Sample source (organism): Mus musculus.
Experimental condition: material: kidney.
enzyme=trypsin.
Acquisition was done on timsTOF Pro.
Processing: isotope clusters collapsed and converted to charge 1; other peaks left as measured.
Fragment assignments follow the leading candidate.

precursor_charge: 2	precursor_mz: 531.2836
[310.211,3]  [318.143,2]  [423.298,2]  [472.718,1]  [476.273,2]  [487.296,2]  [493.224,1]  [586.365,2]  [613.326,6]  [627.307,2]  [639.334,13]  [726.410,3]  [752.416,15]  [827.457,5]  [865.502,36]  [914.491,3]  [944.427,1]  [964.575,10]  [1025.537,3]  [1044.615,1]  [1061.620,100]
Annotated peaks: 613.326 y5; 726.410 y6 +L; 827.457 y7 +T; 914.491 y8 +S; 318.143 b3-18
Likeliest peptide: FSTLSK[Carboxymethyl]AHL [0.35] or none of these [0.65]
Neutral mass: 1060.553 Da